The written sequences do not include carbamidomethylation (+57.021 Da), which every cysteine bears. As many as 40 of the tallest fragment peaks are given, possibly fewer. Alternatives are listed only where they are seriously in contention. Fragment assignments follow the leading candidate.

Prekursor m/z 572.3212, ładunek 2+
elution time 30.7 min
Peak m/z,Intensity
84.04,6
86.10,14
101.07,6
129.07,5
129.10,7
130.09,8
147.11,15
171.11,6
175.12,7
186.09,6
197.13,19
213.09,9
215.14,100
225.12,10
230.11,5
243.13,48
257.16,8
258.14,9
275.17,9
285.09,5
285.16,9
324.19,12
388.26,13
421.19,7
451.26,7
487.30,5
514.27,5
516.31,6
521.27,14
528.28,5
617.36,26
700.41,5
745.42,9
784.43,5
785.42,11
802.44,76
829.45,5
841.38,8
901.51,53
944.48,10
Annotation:
- 84.04: imm E-H2O
- 86.10: imm L/I
- 101.07: imm Q
- 129.10: y1-H2O
- 130.09: y1-NH3
- 147.11: y1
- 186.09: int(GQ)
- 215.14: a2
- 225.12: b2-H2O
- 230.11: int(QT)
- 243.13: b2
- 257.16: y2-H2O
- 258.14: y2-NH3
- 275.17: y2
- 285.16: int(VGQ)
- 324.19: b3-H2O
- 388.26: y3
- 451.26: y8++
- 516.31: y4
- 617.36: y5
- 745.42: y6
- 784.43: y7-H2O
- 785.42: y7-NH3
- 802.44: y7
- 901.51: y8
Rank 1: EIVGQTQIQK
Estimated confidence: 99%
PTMs: none; Error: -1.5 ppm; Explained intensity: 80%; Backbone bonds with an ion: 8 of 9; Precursor neutral mass: 1142.628 Da

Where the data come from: Sample: Methylocystis hydrogenophila. Conditions of this sample: strain: SC2; material: cells. The digesting enzyme was trypsin. The peptides were measured on Q Exactive.